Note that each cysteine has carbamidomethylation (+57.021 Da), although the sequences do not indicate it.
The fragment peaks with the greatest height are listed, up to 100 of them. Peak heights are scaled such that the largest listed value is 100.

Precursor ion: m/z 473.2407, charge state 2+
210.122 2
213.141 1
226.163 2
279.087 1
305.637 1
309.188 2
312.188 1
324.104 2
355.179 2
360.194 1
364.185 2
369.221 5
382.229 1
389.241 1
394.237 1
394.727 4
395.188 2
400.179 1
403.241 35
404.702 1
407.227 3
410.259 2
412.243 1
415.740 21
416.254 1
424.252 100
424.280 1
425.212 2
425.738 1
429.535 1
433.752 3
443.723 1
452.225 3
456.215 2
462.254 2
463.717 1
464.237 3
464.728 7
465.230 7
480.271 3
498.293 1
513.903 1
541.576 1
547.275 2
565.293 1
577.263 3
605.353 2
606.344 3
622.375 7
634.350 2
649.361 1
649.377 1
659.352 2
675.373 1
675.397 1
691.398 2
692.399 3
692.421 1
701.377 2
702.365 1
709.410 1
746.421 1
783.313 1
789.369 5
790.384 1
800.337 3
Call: RS[+79.9663]PRPPR (prob. 0.70)
Fragment annotation: 369.221 = y3; 622.375 = y5; 789.369 = y6; 395.188 = y6++; 324.104 = b2; 577.263 = b4; 605.353 = y5-NH3; 691.398 = y6-H3PO4; 424.252 = precursor-H3PO4++; 464.237 = precursor-H2O++; 464.728 = precursor-NH3++; 465.230 = precursor-NH3++ 13C

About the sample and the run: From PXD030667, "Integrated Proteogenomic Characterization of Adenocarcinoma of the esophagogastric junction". This one is from Homo sapiens. Protease used: trypsin. The data come from autoflex.